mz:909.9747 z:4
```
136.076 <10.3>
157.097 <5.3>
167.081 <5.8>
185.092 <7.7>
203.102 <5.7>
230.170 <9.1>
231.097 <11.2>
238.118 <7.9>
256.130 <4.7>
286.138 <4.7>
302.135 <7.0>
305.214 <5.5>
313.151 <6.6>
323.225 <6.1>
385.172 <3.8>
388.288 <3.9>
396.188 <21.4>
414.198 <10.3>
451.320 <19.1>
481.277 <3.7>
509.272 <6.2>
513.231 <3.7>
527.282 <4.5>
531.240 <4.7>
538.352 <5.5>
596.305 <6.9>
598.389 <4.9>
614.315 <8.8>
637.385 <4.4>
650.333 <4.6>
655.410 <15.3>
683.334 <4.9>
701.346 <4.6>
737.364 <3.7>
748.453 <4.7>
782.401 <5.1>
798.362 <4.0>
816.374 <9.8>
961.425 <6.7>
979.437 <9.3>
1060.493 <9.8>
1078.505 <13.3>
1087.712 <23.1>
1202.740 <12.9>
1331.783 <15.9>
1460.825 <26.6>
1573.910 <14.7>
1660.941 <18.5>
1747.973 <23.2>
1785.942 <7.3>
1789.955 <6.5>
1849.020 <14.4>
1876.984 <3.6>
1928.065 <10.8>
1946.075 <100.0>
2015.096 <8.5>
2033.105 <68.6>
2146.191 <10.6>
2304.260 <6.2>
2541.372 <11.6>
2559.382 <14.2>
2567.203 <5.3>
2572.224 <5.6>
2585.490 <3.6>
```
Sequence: TEATQGLDYVPSAGTISPTSSLEEDK[+304.2071]GFK[+304.2071]
Certainty: 99%
Mods: a TMTpro tag on K26 and a TMTpro tag on K29
Molecular formula: C147[13C]14H256N34[15N]4O56
Monoisotopic mass: 3635.8703 Da
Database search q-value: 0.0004
Peak identities:
```
136.076 <10.3> Imm-Y
157.097 <5.3> internal PS-CO
167.081 <5.8> internal PS-H2O
185.092 <7.7> internal PS
203.102 <5.7> a2
230.170 <9.1> ?
231.097 <11.2> b2
238.118 <7.9> internal PSA-H2O
256.130 <4.7> internal PSA
286.138 <4.7> internal GLD
302.135 <7.0> b3
305.214 <5.5> whole tag
313.151 <6.6> internal PSAG
323.225 <6.1> ?
385.172 <3.8> b4-H2O
388.288 <3.9> ?
396.188 <21.4> ?
414.198 <10.3> internal QGLD
451.320 <19.1> y1
481.277 <3.7> ?
509.272 <6.2> ?
513.231 <3.7> b5-H2O
527.282 <4.5> internal PSAGTI
531.240 <4.7> b5
538.352 <5.5> ?
596.305 <6.9> ?
598.389 <4.9> y2
614.315 <8.8> ?
637.385 <4.4> ?
650.333 <4.6> ?
655.410 <15.3> y3
683.334 <4.9> b7-H2O
701.346 <4.6> b7
737.364 <3.7> ?
748.453 <4.7> ?
782.401 <5.1> ?
798.362 <4.0> b8-H2O
816.374 <9.8> b8
961.425 <6.7> b9-H2O
979.437 <9.3> b9
1060.493 <9.8> b10-H2O
1078.505 <13.3> b10
1087.712 <23.1> y4
1202.740 <12.9> y5
1331.783 <15.9> y6
1460.825 <26.6> y7
1573.910 <14.7> y8
1660.941 <18.5> y9
1747.973 <23.2> y10
1785.942 <7.3> ?
1789.955 <6.5> ?
1849.020 <14.4> y11
1876.984 <3.6> ?
1928.065 <10.8> y12-H2O
1946.075 <100.0> y12
2015.096 <8.5> y13-H2O
2033.105 <68.6> y13
2146.191 <10.6> y14
2304.260 <6.2> y16
2541.372 <11.6> y19-H2O
2559.382 <14.2> y19
2567.203 <5.3> ?
2572.224 <5.6> ?
2585.490 <3.6> ?
```

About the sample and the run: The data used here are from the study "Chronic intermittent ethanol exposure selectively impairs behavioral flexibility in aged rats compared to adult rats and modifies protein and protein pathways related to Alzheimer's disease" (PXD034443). Sample: Rattus norvegicus. The sample: material: hippocampus; time: young adult (8 weeks old at start); tmt mix: ethanol gavage and water gavage rats; fraction: 17. Proteins were cut into peptides with trypsin. Analysis was carried out on Q Exactive HF.